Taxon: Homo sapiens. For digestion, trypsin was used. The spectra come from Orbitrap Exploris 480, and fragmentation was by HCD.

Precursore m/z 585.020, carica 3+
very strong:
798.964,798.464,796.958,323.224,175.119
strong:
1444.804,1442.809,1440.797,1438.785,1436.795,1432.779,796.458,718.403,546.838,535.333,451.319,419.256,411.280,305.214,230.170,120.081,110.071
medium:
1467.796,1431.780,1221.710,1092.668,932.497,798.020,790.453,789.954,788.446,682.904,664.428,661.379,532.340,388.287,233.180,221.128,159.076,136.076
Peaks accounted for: 175.119 [y(1)+ +R], 411.280 [y(4)++ +K[TMTpro]LT], 1092.668 [y(7)+ +GVD], 546.838 [y(7)++], 1221.710 [y(8)+ +E], 419.256 [b(1)+ +[TMTpro]-N], 532.340 [b(2)+ +I], 661.379 [b(3)+ +E], 718.403 [b(4)+ +G], 932.497 [b(6)+ +VD], 682.904 [b(7)++ +K[TMTpro]], 305.214 [tag ion]
Peptide: [TMTpro]-NIEGVDK[TMTpro]LTR
Confidence in the match: secure, 99%
PTMs: a TMTpro tag on the N-terminus and a TMTpro tag on K7 | Chemical formula: C64[13C]14H135N17[15N]4O23 | Bond coverage: 7 of 9 | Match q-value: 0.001 | From protein: Protein phosphatase 1 regulatory subunit 7 (PPP1R7, Q15435) | Order not fixed by the main ion series: V5-D6, L8-T9